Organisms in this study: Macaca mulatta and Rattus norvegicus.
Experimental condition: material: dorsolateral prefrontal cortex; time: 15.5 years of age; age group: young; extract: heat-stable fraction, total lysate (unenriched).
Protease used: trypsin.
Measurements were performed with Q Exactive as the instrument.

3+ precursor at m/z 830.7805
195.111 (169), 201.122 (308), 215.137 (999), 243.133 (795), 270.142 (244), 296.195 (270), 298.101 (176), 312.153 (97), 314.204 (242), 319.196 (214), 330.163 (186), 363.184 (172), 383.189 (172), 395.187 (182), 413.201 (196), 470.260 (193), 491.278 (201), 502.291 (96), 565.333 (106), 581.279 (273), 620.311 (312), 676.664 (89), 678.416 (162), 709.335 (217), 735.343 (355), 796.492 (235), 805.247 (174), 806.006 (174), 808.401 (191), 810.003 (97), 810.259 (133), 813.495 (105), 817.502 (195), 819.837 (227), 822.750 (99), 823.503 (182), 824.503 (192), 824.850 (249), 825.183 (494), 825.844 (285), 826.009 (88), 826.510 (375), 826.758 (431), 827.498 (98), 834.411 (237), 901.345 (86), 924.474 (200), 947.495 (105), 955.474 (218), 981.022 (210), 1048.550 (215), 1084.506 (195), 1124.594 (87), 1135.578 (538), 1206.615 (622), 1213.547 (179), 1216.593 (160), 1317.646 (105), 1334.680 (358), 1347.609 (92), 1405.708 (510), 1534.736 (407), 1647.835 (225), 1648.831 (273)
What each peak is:
- y3 +SEK, 363.184
- y4 +K, 491.278
- y5 +E, 620.311
- y6 +D, 735.343
- y7 +V, 834.411
- y8 +L, 947.495
- y9 +T, 1048.550
- y10 +S, 1135.578
- y11 +A, 1206.615
- y12 +Q, 1334.680
- y13 +A, 1405.708
- y14 +E, 1534.736
- y15 +L, 1647.835
- y17++ +SI, 924.474
- y18++ +L, 981.022
- y21++ +STV, 1124.594
- b2 +LE, 243.133
- b3 +S, 330.163
- y12-NH3, 1317.646
- b3-H2O, 312.153
- b4-H2O, 413.201
- a2, 215.137
- TV internal, 201.122
- TVL-H2O internal, 296.195
- TVL internal, 314.204
- y15 M+1, 1648.831
Proposed peptide: LESTVLSILEAQASTLVDEKSEK
Conf.: confident, 99%
PTMs: none
Intensity explained: 53%
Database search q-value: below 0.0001
Residues whose order the peaks leave open: L1-E2, T4-V5, S7-I8, S21-K23